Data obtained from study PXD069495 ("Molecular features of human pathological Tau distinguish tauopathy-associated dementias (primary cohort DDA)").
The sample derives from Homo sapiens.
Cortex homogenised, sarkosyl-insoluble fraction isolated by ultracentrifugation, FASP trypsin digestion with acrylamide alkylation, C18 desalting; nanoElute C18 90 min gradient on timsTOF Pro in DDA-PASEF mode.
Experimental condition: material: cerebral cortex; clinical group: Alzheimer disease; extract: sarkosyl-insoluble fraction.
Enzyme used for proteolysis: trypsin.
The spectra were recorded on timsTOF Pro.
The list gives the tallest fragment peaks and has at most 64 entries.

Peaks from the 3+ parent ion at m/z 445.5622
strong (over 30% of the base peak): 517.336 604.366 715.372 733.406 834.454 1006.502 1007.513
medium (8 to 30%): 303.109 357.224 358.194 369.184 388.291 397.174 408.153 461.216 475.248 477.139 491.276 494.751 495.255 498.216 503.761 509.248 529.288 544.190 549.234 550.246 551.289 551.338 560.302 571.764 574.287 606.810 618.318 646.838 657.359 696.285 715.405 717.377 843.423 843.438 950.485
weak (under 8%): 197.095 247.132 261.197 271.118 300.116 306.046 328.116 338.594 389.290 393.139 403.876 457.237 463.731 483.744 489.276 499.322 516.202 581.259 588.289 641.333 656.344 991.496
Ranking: {"SQIGN(deam)TESELKK": 0.98}
PTMs: deamidation on N5; Elemental formula: C55H95N15O23; Error: -5.8 ppm; Matched intensity: 46%; Cleavages seen: 8 of 11; Source protein: Ganglioside-induced differentiation-associated protein 1 (GDAP1, Q8TB36); Organism: Homo sapiens; Order taken from the database: S1-Q2, L10-K12
Fragment assignments: 369.18 (b4-NH3) | 388.29 (y3) | 475.25 (y8²⁺) | 494.75 (y9-H2O²⁺) | 495.26 (y9-H2O²⁺ isotope) | 499.32 (y4-H2O) | 503.76 (y9²⁺) | 517.34 (y4) | 551.29 (y10-H2O²⁺) | 560.30 (y10²⁺) | 604.37 (y5) | 715.41 (y6-H2O) | 733.41 (y6) | 834.45 (y7) | 1006.50 (y9) | 1007.51 (y9 isotope)